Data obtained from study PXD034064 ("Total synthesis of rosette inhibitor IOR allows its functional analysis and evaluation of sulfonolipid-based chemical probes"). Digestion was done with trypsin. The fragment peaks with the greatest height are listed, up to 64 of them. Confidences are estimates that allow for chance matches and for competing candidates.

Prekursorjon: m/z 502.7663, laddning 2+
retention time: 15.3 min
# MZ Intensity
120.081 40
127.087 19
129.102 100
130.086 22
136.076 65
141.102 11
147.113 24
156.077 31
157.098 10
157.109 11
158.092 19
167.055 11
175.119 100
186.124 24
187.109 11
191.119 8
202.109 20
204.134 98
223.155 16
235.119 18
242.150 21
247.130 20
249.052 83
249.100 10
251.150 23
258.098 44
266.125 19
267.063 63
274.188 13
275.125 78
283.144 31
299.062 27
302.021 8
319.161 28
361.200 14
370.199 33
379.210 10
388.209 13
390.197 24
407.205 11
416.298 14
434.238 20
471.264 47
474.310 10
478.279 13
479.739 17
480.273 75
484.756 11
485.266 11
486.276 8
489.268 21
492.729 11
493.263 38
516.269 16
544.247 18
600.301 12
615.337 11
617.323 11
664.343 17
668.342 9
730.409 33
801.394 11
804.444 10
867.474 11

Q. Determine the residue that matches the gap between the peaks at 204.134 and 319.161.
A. The two peaks differ by 115.027; this matches aspartate (D), residue mass 115.027.

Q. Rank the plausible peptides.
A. HHLQVADGK (confidence 0.99)

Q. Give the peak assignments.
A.
- y1 +K, 147.113
- y2 +G, 204.134
- y3 +D, 319.161
- y4 +A, 390.197
- y5 +V, 489.268
- y6 +Q, 617.323
- y7 +L, 730.409
- y8 +H, 867.474
- y8^2+, 434.238
- b2 +HH, 275.125
- b3 +L, 388.209
- b4 +Q, 516.269
- b5 +V, 615.337
- b7 +AD, 801.394
- y1-H2O, 129.102
- y1-NH3, 130.086
- y2-H2O, 186.124
- y2-NH3, 187.109
- y6-NH3, 600.301
- b3-H2O, 370.199
- a2, 247.130
- HLQ internal, 379.210
- HLQV internal, 478.279

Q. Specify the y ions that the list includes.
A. y1, y2, y3, y4, y5, y6, y7 and y8.

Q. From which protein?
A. Poly(A)-binding protein (PTSG_06559, F2UG57, Salpingoeca rosetta), residues 530 to 538 (shared; other genes: 2).